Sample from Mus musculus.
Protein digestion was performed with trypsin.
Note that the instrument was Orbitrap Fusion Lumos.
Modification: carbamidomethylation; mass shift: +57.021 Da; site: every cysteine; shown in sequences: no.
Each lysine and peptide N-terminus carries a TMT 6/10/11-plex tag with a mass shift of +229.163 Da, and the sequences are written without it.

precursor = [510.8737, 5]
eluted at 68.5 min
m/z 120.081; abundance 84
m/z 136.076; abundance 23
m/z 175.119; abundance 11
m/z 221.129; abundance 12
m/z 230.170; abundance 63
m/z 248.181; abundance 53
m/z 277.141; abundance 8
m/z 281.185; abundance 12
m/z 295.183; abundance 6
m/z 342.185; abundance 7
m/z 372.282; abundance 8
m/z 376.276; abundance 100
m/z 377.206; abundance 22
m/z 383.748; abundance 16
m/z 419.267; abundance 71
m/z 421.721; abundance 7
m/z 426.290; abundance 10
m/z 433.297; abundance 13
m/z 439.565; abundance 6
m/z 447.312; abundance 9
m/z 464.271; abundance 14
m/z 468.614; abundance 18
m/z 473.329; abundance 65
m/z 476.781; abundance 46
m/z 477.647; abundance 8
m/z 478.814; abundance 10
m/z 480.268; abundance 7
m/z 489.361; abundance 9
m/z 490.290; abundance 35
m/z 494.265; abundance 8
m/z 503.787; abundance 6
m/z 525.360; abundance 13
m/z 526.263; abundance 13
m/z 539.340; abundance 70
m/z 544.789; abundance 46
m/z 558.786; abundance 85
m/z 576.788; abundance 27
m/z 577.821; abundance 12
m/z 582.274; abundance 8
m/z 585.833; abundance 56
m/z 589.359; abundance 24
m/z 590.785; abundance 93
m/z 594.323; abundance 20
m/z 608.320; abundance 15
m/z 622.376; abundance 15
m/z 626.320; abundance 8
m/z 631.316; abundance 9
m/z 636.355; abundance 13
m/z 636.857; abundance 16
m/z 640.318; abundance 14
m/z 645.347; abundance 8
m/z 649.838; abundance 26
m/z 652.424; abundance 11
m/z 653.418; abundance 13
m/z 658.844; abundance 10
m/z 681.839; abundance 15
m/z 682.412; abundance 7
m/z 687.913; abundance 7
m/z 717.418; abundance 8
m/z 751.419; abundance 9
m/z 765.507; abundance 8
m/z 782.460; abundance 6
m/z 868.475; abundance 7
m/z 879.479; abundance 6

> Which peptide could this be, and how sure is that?
#1 DFM(ox)RQAGEVTFADAHRPK | 99%

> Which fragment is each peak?
376.276 = y1, 473.329 = y2, 383.748 = y4 2+, 419.267 = y5 2+, 476.781 = y6 2+, 585.833 = y8 2+, 636.355 = y9 2+, 526.263 = b7 2+, 590.785 = b8 2+, 640.318 = b9 2+, 503.787 = y7-NH3 2+, 582.274 = b8-NH3 2+, 631.316 = b9-H2O 2+, 681.839 = b10-H2O 2+, 464.271 = a2, 120.081 = immonium F, 230.170 = cleaved tag, 636.857 = y9 2+ 13C

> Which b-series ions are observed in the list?
b7, b8 and b9.

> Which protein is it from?
Serine/arginine-rich splicing factor 5 (Srsf5, O35326), residues 126 to 143.